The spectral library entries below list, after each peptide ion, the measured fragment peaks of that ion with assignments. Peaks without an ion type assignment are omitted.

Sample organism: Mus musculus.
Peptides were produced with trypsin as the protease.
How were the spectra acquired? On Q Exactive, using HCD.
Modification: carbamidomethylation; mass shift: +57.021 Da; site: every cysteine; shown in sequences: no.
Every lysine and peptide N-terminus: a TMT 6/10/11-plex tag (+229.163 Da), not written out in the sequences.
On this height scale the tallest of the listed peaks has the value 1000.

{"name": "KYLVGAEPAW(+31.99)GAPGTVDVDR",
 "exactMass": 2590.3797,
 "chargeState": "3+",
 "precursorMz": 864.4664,
 "ms2": [[112.087, 45, "immonium R-NH3"], [136.076, 39, "immonium Y"], [141.102, 168, "internal-PA-CO"], [155.082, 66, "internal-PG"], [158.092, 80, "y1-NH3"], [169.097, 168, "internal-PA"], [175.119, 814, "y1"], [215.103, 40, "internal-VD"], [227.102, 58, "internal-EP"], [230.170, 555, "intact tag"], [238.118, 79, "internal-PGT-H2O"], [256.129, 87, "internal-PGT"], [273.119, 50, "y2-NH3"], [276.098, 78, "internal-W(+31.99)G"], [290.146, 46, "y2"], [294.217, 197, "b1²⁺"], [347.135, 76, "internal-AW(+31.99)G"], [375.749, 443, "b2²⁺"], [387.166, 185, "internal-PAW(+31.99)"], [389.214, 585, "y3"], [420.714, 41, "y8-H2O²⁺"], [429.719, 79, "y8²⁺"], [432.291, 814, "b3²⁺"], [444.188, 95, "internal-PAW(+31.99)G"], [470.225, 126, "internal-PGTVD"], [481.826, 493, "b4²⁺"], [504.242, 134, "y4"], [510.336, 1000, "b5²⁺"], [515.224, 45, "internal-PAW(+31.99)GA"], [545.855, 525, "b6²⁺"], [559.433, 44, "a1"], [587.427, 246, "b1"], [603.312, 58, "y5"], [610.376, 695, "b7²⁺"], [658.902, 182, "b8²⁺"], [687.334, 39, "y6-NH3"], [694.422, 67, "b9²⁺"], [704.357, 63, "y6"], [722.497, 66, "a2"], [750.491, 192, "b2"], [761.378, 130, "y7"], [803.452, 55, "b10²⁺"], [831.966, 42, "b11²⁺"], [832.468, 54, "b11²⁺ iso1"], [835.580, 103, "a3"], [840.417, 58, "y8-H2O"], [858.431, 791, "y8"], [929.470, 75, "y9"], [934.648, 64, "a4"], [962.643, 191, "b4"], [986.490, 218, "y10"], [1019.665, 191, "b5"], [1062.707, 77, "a6"], [1090.702, 179, "b6"], [1187.529, 122, "y11-NH3"], [1191.748, 58, "a7"], [1192.752, 58, "a7 iso1"], [1219.745, 234, "b7"], [1372.646, 174, "y13"]]}
Confidence in the match: probable, 90%